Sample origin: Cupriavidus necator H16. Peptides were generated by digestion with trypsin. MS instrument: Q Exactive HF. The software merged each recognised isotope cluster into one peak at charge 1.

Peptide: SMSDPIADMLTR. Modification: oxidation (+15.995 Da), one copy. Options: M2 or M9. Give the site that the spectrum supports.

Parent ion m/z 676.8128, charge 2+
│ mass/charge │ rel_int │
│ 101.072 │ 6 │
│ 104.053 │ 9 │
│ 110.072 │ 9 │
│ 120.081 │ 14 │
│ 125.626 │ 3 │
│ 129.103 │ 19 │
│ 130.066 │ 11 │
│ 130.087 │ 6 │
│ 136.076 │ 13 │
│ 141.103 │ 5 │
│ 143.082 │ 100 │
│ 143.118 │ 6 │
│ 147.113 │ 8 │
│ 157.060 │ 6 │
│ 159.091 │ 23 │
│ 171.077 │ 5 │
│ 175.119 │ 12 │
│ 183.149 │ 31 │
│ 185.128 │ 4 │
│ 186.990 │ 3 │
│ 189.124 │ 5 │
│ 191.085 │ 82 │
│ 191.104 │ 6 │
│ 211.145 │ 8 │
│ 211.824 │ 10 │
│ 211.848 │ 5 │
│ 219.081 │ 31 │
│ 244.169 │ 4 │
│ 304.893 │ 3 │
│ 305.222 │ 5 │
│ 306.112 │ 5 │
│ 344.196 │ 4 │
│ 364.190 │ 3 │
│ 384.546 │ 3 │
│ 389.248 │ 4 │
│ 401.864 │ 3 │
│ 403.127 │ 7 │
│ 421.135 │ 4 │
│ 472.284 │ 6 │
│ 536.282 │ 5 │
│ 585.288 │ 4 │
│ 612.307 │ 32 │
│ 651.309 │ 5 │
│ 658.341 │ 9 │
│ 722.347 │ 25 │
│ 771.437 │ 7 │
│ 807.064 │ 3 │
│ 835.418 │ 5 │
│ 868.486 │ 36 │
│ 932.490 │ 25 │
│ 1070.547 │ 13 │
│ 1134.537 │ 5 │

It sits on M9: SMSDPIADM[+15.9949]LTR. What is seen for b2 at 219.081, y6 at 722.347 and y8 at 932.490 fits M9 and does not fit M2.

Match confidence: confident, 99%
Annotation:
* 191.085 = a2
* 868.486 = y8-CH4SO
* 219.081 = b2
* 932.490 = y8
* 722.347 = y6
* 1070.547 = y10-CH4SO
* 175.119 = y1
* 104.053 = imm. M
* 403.127 = b4-H2O
* 472.284 = y4-CH4SO
* 835.418 = y7
* 651.309 = y5
* 536.282 = y4
* 1134.537 = y10
* 306.112 = b3
* 389.248 = y3
* 421.135 = b4